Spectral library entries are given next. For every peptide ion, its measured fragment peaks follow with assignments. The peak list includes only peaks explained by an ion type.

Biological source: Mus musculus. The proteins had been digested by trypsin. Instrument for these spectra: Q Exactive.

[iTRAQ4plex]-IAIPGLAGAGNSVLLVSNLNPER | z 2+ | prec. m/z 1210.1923
145.109	285	intact tag
155.081	148	int(PG)
175.119	130	y1
230.197	106	a1
258.193	363	b1
268.166	96	int(IPG)
301.235	103	a2
329.230	999	b2
384.187	91	y3-NH3
401.214	123	y3
414.320	370	a3
442.314	517	b3
498.229	123	y4-NH3
515.254	98	y4
596.385	67	b5
829.423	111	y7
928.486	113	y8
1041.568	99	y9
1154.655	130	y10
1511.805	85	y14
1639.865	67	y16
Confidence: 99%

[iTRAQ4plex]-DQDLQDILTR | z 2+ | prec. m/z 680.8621
101.071	93	Imm-Q
112.087	105	Imm-R-NH3
145.108	413	intact tag
158.092	194	y1-NH3
175.119	928	y1
215.139	76	int(LT)
242.150	87	int(LQ)
244.093	118	int(QD)
259.140	167	y2-NH3
260.136	563	b1
276.167	115	y2
357.177	106	int(QDL)
372.225	96	y3-NH3
388.193	181	b2
389.251	137	y3
472.203	104	int(DLQD)
502.335	819	y4
503.222	999	b3
616.306	311	b4
617.362	197	y5
672.353	116	precursor-NH3²⁺
744.365	120	b5
745.423	238	y6
842.363	75	b6-NH3
858.505	621	y7
859.391	540	b6
972.477	117	b7
973.534	237	y8
1084.564	164	y9-NH3
1101.593	371	y9
Confidence: 99%

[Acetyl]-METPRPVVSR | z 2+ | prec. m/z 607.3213
102.055	232	Imm-E
104.053	144	Imm-M
112.087	80	Imm-R-NH3
146.063	344	a1
158.092	168	y1-NH3
174.058	459	b1
175.119	659	y1
197.128	89	int(PV)
245.124	150	y2-NH3
254.161	75	int(PR)
262.151	99	y2
296.197	66	int(PVV)
303.100	306	b2
397.237	239	y7-NH3²⁺
405.750	263	y7²⁺
447.761	76	y8-NH3²⁺
456.275	389	y8²⁺
540.313	78	y5-NH3
557.340	800	y5
598.317	373	precursor-H2O²⁺
657.302	122	b5
696.416	106	y6-NH3
793.468	999	y7-NH3
825.427	119	a7
853.422	128	b7
894.516	253	y8-NH3
924.498	188	a8
952.492	111	b8
1011.530	196	a9
1023.559	170	y9-NH3
1039.525	159	b9
Confidence: 99%